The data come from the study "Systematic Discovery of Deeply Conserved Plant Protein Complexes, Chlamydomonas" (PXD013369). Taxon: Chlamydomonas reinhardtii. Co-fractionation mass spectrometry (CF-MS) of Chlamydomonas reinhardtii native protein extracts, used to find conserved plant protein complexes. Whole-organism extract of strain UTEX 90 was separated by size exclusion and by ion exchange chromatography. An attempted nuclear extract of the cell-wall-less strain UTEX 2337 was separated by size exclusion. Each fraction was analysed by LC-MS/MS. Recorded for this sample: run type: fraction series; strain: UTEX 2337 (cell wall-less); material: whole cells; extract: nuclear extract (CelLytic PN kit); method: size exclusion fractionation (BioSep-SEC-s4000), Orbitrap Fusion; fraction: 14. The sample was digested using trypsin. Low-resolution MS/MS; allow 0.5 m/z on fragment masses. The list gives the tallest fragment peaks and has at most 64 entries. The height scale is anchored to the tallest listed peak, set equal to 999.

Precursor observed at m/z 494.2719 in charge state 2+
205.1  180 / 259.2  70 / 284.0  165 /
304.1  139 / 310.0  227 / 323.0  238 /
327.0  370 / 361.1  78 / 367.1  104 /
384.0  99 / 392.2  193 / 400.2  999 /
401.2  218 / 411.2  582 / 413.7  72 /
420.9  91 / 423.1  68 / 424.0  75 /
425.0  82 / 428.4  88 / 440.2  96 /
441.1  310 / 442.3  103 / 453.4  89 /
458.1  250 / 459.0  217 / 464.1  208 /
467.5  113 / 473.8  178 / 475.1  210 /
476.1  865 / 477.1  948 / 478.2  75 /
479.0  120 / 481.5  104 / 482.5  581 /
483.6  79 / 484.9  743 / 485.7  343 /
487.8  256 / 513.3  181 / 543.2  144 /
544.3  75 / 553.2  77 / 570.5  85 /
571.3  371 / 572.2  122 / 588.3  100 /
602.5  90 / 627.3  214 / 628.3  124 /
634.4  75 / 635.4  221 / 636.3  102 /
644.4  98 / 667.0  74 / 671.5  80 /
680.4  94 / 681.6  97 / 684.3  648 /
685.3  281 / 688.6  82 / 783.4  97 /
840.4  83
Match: FGVGNLPGAR (0.99)
Mods: none; Molecular formula: C44H70N14O12; Intensity explained: 36%; Bonds covered: 6 of 9; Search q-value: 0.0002; Precursor neutral mass: 986.529 Da; Order not shown by the fragments: P7-R10
Ion assignments: 205.1 [b2], 304.1 [b3], 361.1 [b4], 392.2 [y8++], 400.2 [y4], 401.2 [y4 isotope], 420.9 [y9++], 458.1 [b5-NH3], 475.1 [b5], 484.9 [precursor-H2O++], 513.3 [y5], 571.3 [b6-NH3], 572.2 [b6-NH3 isotope], 588.3 [b6], 627.3 [y6], 684.3 [y7], 783.4 [y8], 840.4 [y9]